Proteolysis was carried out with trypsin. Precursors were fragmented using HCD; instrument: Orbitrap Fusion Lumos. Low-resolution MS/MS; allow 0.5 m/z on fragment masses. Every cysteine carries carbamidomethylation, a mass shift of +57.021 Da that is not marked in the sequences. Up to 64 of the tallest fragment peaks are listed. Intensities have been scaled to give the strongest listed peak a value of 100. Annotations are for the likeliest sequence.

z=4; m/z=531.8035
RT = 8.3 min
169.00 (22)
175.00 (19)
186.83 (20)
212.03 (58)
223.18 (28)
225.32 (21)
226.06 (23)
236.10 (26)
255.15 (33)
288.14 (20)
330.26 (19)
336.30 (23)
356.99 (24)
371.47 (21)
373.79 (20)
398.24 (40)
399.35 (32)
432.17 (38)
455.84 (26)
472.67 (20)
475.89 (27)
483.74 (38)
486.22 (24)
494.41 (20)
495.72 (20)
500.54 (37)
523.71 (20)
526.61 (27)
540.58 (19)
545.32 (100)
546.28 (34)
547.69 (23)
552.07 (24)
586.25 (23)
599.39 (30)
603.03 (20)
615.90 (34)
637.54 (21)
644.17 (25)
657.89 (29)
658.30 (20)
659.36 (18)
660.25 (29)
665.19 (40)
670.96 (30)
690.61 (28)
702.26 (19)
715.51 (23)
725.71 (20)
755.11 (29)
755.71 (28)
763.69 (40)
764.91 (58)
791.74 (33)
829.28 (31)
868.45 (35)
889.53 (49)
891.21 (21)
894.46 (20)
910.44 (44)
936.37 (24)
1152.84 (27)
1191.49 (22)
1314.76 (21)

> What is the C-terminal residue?
Arginine (R)

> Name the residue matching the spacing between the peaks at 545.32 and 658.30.
Subtraction gives 112.98, which matches the residue mass of leucine or isoleucine (L/I) (113.08).

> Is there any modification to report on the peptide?
None to report.

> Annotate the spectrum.
175.00 = y(1)+ | 432.17 = y(3)+ | 545.32 = y(4)+ | 658.30 = y(5)+ | 398.24 = y(6)++ | 910.44 = y(7)+ | 455.84 = y(7)++ | 1314.76 = y(10)+ | 657.89 = y(10)++ | 763.69 = y(12)++ | 552.07 = y(13)+++ | 356.99 = b(3)+ | 236.10 = b(4)++ | 599.39 = b(5)+ | 665.19 = b(11)++ | 546.28 = y(4)+ M+1

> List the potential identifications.
LKDNKPNYKLDHIIKER [very strong]